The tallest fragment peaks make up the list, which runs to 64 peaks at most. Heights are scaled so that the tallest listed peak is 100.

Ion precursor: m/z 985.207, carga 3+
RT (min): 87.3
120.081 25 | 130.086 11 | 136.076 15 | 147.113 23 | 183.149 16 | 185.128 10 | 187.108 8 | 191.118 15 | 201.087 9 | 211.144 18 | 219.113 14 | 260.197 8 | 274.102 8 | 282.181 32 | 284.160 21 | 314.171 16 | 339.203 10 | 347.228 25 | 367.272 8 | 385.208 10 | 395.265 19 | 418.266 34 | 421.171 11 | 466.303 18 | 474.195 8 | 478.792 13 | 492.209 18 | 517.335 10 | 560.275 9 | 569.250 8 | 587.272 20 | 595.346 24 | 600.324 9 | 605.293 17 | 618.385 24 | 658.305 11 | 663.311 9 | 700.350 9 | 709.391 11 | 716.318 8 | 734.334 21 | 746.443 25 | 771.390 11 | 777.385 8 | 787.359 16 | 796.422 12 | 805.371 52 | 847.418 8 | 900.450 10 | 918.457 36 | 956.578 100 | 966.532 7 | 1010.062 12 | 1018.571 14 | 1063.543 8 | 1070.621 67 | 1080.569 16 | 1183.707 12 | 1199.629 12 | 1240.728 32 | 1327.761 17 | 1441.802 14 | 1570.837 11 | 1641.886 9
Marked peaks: 147.11: y1, 260.20: y2, 347.23: y3, 418.27: y4, 517.34: y5, 618.39: y6, 746.44: y7, 956.58: y9, 478.79: y9++, 1070.62: y10, 1183.71: y11, 1240.73: y12, 1327.76: y13, 1441.80: y14, 1570.84: y15, 1641.89: y16, 1018.57: y20++, 219.11: b2, 421.17: b4, 492.21: b5, 605.29: b6, 734.33: b7, 805.37: b8, 918.46: b9, 1199.63: b12, 130.09: y1-NH3, 1010.06: y20-NH3++, 474.20: b5-H2O, 787.36: b8-H2O, 900.45: b9-H2O, 191.12: a2, 183.15: int IP-CO, 185.13: int AL, 201.09: int EA, 211.14: int IP, 274.10: int SDA, 282.18: int AIP, 314.17: int ALE, 339.20: int PIQ, 385.21: int ALEA, 395.27: int AIPL, 466.30: int PLALA, 595.35: int PLALAE, 120.08: F immonium
Sequences that fit:
  AFSDALEAIPLALAENSGLNPIQTVASIK [90%]
Mods: none; Theoretical neutral mass: 2952.5808 Da; Share of listed intensity explained: 81%; Bond coverage: 23 of 28; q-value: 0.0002; Precursor neutral mass: 2952.599 Da; Stretches of unproven order: A1-F2, S3-D4, P10-A12, P21-I22

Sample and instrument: The digesting enzyme was trypsin. Fragmentation by HCD.